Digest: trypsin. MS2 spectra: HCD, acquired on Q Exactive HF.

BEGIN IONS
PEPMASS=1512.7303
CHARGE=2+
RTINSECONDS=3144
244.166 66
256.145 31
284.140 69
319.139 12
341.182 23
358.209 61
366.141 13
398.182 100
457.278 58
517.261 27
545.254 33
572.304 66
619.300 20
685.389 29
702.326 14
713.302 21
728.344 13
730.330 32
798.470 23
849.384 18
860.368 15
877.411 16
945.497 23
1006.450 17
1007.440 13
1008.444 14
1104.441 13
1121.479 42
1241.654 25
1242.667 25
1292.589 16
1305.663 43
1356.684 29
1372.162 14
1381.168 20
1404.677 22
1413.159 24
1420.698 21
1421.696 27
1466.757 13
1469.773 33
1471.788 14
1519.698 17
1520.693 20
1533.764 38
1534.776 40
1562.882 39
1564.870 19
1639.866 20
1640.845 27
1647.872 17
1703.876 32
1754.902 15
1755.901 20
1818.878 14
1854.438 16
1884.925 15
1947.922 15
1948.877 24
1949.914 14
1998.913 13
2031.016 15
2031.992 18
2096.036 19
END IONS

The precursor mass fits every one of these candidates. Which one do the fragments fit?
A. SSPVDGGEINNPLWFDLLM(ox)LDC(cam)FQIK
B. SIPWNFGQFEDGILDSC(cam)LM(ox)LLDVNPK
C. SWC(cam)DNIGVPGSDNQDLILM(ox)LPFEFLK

Option B, SIPWNFGQFEDGILDSC(cam)LM(ox)LLDVNPK.

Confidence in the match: confident, 99%
Matched peaks: 244.166 y2, 358.209 y3, 457.278 y4, 572.304 y5, 685.389 y6, 798.470 y7, 945.497 y8, 1305.663 y11, 1420.698 y12, 1533.764 y13, 1703.876 y15, 1818.878 y16, 1947.922 y17, 341.182 y3-NH3, 1241.654 y11-CH4SO, 1356.684 y12-CH4SO, 1469.773 y13-CH4SO, 1639.866 y15-CH4SO, 1754.902 y16-CH4SO, 2031.016 y18-CH4SO, 728.344 b6-NH3, 1948.877 b17-H2O, 319.139 internal-NFG, 398.182 internal-PWN, 545.254 internal-PWNF, 730.330 internal-PWNFGQ, 1242.667 y11-CH4SO isotope, 1421.696 y12 isotope, 1534.776 y13 isotope, 1755.901 y16-CH4SO isotope